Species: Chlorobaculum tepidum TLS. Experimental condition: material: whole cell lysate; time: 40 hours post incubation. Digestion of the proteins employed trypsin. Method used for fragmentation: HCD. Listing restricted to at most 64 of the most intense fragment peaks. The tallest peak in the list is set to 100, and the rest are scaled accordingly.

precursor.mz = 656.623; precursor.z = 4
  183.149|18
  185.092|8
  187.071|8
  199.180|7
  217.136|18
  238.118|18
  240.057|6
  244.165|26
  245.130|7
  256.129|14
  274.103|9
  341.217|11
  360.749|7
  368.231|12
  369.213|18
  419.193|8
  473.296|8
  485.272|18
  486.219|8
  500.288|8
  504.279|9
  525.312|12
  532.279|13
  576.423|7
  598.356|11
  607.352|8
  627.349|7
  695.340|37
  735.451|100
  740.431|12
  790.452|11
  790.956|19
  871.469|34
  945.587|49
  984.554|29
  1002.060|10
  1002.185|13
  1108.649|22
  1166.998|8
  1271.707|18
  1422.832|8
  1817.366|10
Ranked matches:
  LMAALKDAGIPSAIYYPIPLHLQK: fairly high
Chemical formula: C124H199N29O31S; Calculated monoisotopic mass: 2622.4608 Da; Share of listed intensity explained: 63%; Bond coverage: 9 of 23; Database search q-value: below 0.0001; From protein: DegT/DnrJ/EryC1/StrS family protein (CT1477, Q8KCE5); Location: 302-325; Species: Chlorobaculum tepidum; Observed mass: 2622.463 Da; Order not shown by the fragments: L1-M2, A3-L5, K6-G9, P11-I14, P17-I18, P19-L20, H21-K24
Annotated peaks:
  183.149|18 "n/a"
  185.092|8 "int PS"
  187.071|8 "int DA"
  199.180|7 "n/a"
  217.136|18 "a2+"
  238.118|18 "int PSA-H2O"
  240.057|6 "n/a"
  244.165|26 "n/a"
  245.130|7 "b2+"
  256.129|14 "int PSA"
  274.103|9 "n/a"
  341.217|11 "n/a"
  360.749|7 "n/a"
  368.231|12 "y6++"
  369.213|18 "int IPSA"
  419.193|8 "n/a"
  473.296|8 "y8++"
  485.272|18 "n/a"
  486.219|8 "n/a"
  500.288|8 "b5+"
  504.279|9 "n/a"
  525.312|12 "y4+"
  532.279|13 "int PSAIY"
  576.423|7 "n/a"
  598.356|11 "n/a"
  607.352|8 "n/a"
  627.349|7 "n/a"
  695.340|37 "int PSAIYY"
  735.451|100 "y6+"
  740.431|12 "n/a"
  790.452|11 "n/a"
  790.956|19 "n/a"
  871.469|34 "b9+"
  945.587|49 "y8+"
  984.554|29 "b10+"
  1002.060|10 "n/a"
  1002.185|13 "n/a"
  1108.649|22 "y9+"
  1166.998|8 "n/a"
  1271.707|18 "y10+"
  1422.832|8 "n/a"
  1817.366|10 "n/a"